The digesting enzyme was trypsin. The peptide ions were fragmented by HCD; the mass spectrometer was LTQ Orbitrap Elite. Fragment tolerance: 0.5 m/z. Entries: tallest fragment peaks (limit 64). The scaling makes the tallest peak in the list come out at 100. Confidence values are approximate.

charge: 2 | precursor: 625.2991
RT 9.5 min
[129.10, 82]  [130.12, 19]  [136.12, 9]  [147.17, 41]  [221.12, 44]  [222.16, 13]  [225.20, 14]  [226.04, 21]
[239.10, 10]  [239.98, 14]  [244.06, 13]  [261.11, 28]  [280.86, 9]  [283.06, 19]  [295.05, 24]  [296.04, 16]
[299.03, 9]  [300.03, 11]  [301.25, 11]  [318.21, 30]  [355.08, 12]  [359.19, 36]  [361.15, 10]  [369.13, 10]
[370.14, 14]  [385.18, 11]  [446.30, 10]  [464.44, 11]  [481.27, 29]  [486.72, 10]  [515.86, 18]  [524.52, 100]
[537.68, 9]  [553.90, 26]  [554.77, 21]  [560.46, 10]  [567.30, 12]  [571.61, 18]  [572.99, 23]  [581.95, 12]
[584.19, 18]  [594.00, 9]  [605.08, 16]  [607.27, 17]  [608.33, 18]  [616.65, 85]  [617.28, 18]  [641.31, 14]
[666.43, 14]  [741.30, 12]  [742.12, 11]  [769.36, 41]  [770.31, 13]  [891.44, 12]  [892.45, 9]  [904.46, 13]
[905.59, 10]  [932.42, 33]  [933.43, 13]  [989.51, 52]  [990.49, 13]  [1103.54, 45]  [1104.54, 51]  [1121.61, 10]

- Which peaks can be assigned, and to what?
  147.17 = y1, 261.11 = y2, 318.21 = y3, 481.27 = y4, 666.43 = y6, 891.44 = y8, 446.30 = y8^2, 524.52 = y9^2, 581.95 = y10^2, 359.19 = b3, 584.19 = b5, 641.31 = b6, 769.36 = b7, 932.42 = b8, 989.51 = b9, 1103.54 = b10, 129.10 = y1-18, 567.30 = b5-17, 904.46 = a8, 616.65 = parent-18^2, 136.12 = immonium Y, 770.31 = b7 M+1, 933.43 = b8 M+1, 990.49 = b9 M+1

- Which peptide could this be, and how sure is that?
  SDRPQGQYGNK
Conf.: very high